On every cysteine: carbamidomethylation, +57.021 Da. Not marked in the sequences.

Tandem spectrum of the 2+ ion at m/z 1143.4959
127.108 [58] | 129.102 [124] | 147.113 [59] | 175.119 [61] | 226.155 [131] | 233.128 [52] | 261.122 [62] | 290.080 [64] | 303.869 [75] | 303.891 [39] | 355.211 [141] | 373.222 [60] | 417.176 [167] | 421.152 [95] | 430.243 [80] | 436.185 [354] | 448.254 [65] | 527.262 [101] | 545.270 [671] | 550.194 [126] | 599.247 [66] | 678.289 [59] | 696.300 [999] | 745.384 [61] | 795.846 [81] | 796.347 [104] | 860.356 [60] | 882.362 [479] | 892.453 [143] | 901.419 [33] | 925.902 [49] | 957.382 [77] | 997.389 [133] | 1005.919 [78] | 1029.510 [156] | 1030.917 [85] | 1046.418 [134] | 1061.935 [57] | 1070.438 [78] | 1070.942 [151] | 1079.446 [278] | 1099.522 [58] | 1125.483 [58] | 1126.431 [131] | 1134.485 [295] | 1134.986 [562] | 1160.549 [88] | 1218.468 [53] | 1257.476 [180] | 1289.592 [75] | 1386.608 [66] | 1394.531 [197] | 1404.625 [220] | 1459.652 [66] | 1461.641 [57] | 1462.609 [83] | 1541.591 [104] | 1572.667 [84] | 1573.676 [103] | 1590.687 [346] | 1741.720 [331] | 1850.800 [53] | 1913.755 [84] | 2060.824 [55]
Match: KPFGN(deam)SLFHMEDGEPYCEK (firm)
Formula: C101H144N24O33S2
Calculated monoisotopic mass: 2284.9769 Da
Error: +0.1 ppm
Bonds covered: 17 of 18
Source protein: LIM domain-binding protein 3 (LDB3, O75112)
Protein's organism: Homo sapiens
Stretches of unproven order: S6-L7
Assignments:
127.108 [58] "unassigned" | 129.102 [124] "y1-H2O" | 147.113 [59] "y1" | 175.119 [61] "unassigned" | 226.155 [131] "b2" | 233.128 [52] "int PY-CO" | 261.122 [62] "int PY" | 290.080 [64] "int CE" | 303.869 [75] "unassigned" | 303.891 [39] "unassigned" | 355.211 [141] "b3-H2O" | 373.222 [60] "b3" | 417.176 [167] "int PFGN(deam)" | 421.152 [95] "int PYC" | 430.243 [80] "b4" | 436.185 [354] "y3" | 448.254 [65] "unassigned" | 527.262 [101] "b5-H2O" | 545.270 [671] "b5" | 550.194 [126] "int EPYC" | 599.247 [66] "y4" | 678.289 [59] "y5-H2O" | 696.300 [999] "y5" | 745.384 [61] "b7" | 795.846 [81] "b14^2+" | 796.347 [104] "b14^2+ isotope" | 860.356 [60] "unassigned" | 882.362 [479] "y7" | 892.453 [143] "b8" | 901.419 [33] "unassigned" | 925.902 [49] "b16^2+" | 957.382 [77] "y16^2+" | 997.389 [133] "y8" | 1005.919 [78] "b17^2+" | 1029.510 [156] "b9" | 1030.917 [85] "y17^2+" | 1046.418 [134] "unassigned" | 1061.935 [57] "b18-NH3^2+" | 1070.438 [78] "b18^2+" | 1070.942 [151] "b18^2+ isotope" | 1079.446 [278] "y18^2+" | 1099.522 [58] "unassigned" | 1125.483 [58] "unassigned" | 1126.431 [131] "y9" | 1134.485 [295] "precursor-H2O^2+" | 1134.986 [562] "precursor-NH3^2+" | 1160.549 [88] "b10" | 1218.468 [53] "unassigned" | 1257.476 [180] "y10" | 1289.592 [75] "b11" | 1386.608 [66] "b12-H2O" | 1394.531 [197] "y11" | 1404.625 [220] "b12" | 1459.652 [66] "unassigned" | 1461.641 [57] "b13" | 1462.609 [83] "unassigned" | 1541.591 [104] "y12" | 1572.667 [84] "b14-H2O" | 1573.676 [103] "b14-H2O isotope" | 1590.687 [346] "b14" | 1741.720 [331] "y14" | 1850.800 [53] "b16" | 1913.755 [84] "y16" | 2060.824 [55] "y17"

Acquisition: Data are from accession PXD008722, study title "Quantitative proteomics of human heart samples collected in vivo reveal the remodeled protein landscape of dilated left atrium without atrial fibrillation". The sample material stems from Homo sapiens. Conditions of this sample: material: right atrium biopsy; clinical group: mitral valve regurgitation; fraction: 8. The protein sample was treated with trypsin for digestion. Instrument: Q Exactive (fragmentation by HCD).